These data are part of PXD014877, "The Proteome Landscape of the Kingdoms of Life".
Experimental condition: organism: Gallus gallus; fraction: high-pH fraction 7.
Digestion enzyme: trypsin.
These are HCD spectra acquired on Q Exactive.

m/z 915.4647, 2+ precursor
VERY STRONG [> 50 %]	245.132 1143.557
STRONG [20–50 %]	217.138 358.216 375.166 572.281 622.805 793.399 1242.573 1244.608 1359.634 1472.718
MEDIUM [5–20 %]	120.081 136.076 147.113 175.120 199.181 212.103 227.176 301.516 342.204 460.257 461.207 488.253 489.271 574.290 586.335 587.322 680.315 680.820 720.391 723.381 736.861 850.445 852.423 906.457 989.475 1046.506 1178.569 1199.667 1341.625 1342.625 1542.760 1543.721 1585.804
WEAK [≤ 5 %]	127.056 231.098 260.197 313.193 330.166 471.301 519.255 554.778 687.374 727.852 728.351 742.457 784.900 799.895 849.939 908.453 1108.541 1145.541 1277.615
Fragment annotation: 120.081 is imm F | 175.120 is y1 | 199.181 is int. LI-CO | 217.138 is a2 | 227.176 is int. LI | 245.132 is b2 | 330.166 is int. IDT | 342.204 is int. IID | 358.216 is b3 | 471.301 is b4 | 572.281 is y10^2 | 586.335 is b5 | 622.805 is y11^2 | 680.315 is y12^2 | 680.820 is y12^2 isotope | 687.374 is b6 | 723.381 is y6 | 727.852 is y13-H2O^2 | 728.351 is y13-NH3^2 | 736.861 is y13^2 | 784.900 is y14-NH3^2 | 793.399 is y14^2 | 849.939 is y15^2 | 850.445 is y15^2 isotope | 852.423 is y7 | 906.457 is parent-H2O^2 | 989.475 is y8 | 1046.506 is y9 | 1143.557 is y10 | 1244.608 is y11 | 1359.634 is y12 | 1472.718 is y13 | 1585.804 is y14
Possible sequences:
* MLIIDTPGHESFSNLR: almost certain, 99%
Modifications: none; Formula: C80H128N22O25S; Calculated mass: 1828.9142 Da; Bonds covered: 11 of 15; Neutral mass: 1828.915 Da; Termini: one end was not made by the enzyme; Residues whose order the peaks leave open: S11-L15